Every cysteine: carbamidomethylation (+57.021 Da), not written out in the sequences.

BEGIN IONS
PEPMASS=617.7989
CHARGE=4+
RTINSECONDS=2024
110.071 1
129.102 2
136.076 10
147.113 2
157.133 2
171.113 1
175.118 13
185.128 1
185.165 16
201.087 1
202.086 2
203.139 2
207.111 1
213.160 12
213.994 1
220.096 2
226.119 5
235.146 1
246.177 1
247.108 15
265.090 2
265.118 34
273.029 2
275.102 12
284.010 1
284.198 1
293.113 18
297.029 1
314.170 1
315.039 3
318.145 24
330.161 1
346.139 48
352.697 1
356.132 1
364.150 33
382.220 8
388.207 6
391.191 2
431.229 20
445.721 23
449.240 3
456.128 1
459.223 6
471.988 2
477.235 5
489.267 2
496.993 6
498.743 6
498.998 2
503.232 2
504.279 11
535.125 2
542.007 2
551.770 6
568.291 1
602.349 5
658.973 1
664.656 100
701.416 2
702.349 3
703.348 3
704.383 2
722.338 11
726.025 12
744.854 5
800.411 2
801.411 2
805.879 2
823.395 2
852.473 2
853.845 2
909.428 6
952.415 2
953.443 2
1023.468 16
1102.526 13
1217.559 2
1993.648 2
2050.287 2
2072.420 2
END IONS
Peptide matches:
* EYALPQRPPQGPEDDRDLSER | confident
Modifications: none
Molecular formula: C104H162N32O38
Calculated mass: 2467.1728 Da
Intensity explained: 63%
Cleavages seen: 12 of 20
Protein: Protein PAT1 homolog 1 (PATL1, Q86TB9)
Position in protein: 151-171
Species: Homo sapiens
Observed mass: 2467.166 Da
Interpreted peaks: {"imm. Y": 136.076, "AL-CO internal": 157.133, "y1+": 175.118, "AL internal": 185.128, "PQ internal": 226.119, "a2+": 265.118, "b2-H2O+": 275.102, "b2+": 293.113, "b3-H2O+": 346.139, "b3+": 364.150, "PQR internal": 382.220, "y6++": 388.207, "y3+": 391.191, "y7++": 445.721, "a4+": 449.240, "b4-H2O+": 459.223, "b4+": 477.235, "y8++": 503.232, "y4+": 504.279, "y17+++": 664.656, "b6+": 702.349, "PQRPPQ internal": 704.383, "b19+++": 722.338, "y19+++": 726.025, "y14++": 805.879, "parent+++": 823.395}

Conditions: Organism of origin: Homo sapiens. Fragmentation method: HCD.